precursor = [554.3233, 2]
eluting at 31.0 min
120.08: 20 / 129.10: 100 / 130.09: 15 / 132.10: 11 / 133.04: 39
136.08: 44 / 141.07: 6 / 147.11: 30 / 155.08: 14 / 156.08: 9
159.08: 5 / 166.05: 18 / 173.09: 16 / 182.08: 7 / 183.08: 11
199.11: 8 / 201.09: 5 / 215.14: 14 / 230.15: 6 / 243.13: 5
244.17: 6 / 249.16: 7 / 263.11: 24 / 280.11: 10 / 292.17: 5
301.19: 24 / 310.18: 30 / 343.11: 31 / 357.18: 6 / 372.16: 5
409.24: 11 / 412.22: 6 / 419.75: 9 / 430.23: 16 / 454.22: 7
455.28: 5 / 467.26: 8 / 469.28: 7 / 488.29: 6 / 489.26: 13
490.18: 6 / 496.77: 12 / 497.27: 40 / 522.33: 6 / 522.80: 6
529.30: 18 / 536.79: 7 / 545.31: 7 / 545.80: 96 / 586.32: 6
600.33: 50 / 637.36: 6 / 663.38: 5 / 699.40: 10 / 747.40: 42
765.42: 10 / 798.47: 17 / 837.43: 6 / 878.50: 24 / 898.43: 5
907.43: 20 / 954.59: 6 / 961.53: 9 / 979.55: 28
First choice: KTLQDIVYK [confident]
Modified residues: none
Elemental formula: C51H86N12O15
Precursor mass error: -1.4 ppm
Matched intensity: 38%
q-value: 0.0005
Measured neutral mass: 1106.632 Da
Identified fragments:
120.08: 20 (n/a) / 129.10: 100 (y1-18) / 130.09: 15 (y1-17) / 132.10: 11 (n/a) / 133.04: 39 (n/a)
136.08: 44 (imm. Y) / 141.07: 6 (n/a) / 147.11: 30 (y1) / 155.08: 14 (n/a) / 156.08: 9 (n/a)
159.08: 5 (n/a) / 166.05: 18 (n/a) / 173.09: 16 (n/a) / 182.08: 7 (n/a) / 183.08: 11 (n/a)
199.11: 8 (n/a) / 201.09: 5 (n/a) / 215.14: 14 (n/a) / 230.15: 6 (b2) / 243.13: 5 (n/a)
244.17: 6 (n/a) / 249.16: 7 (n/a) / 263.11: 24 (n/a) / 280.11: 10 (n/a) / 292.17: 5 (y2-18)
301.19: 24 (n/a) / 310.18: 30 (y2) / 343.11: 31 (n/a) / 357.18: 6 (int LQD) / 372.16: 5 (n/a)
409.24: 11 (y3) / 412.22: 6 (n/a) / 419.75: 9 (n/a) / 430.23: 16 (n/a) / 454.22: 7 (n/a)
455.28: 5 (n/a) / 467.26: 8 (n/a) / 469.28: 7 (n/a) / 488.29: 6 (n/a) / 489.26: 13 (n/a)
490.18: 6 (n/a) / 496.77: 12 (n/a) / 497.27: 40 (n/a) / 522.33: 6 (y4) / 522.80: 6 (n/a)
529.30: 18 (n/a) / 536.79: 7 (n/a) / 545.31: 7 (n/a) / 545.80: 96 (n/a) / 586.32: 6 (b5)
600.33: 50 (n/a) / 637.36: 6 (y5) / 663.38: 5 (n/a) / 699.40: 10 (b6) / 747.40: 42 (y6-18)
765.42: 10 (y6) / 798.47: 17 (b7) / 837.43: 6 (n/a) / 878.50: 24 (y7) / 898.43: 5 (n/a)
907.43: 20 (n/a) / 954.59: 6 (n/a) / 961.53: 9 (b8) / 979.55: 28 (y8)

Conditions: Sample: Homo sapiens. Sample conditions: strain: LP-1; material: cell line MHC class I immunopeptides; extract: 35% acetonitrile C18 elution. The peptides were analyzed without enzymatic digestion. These are HCD spectra acquired on Q Exactive.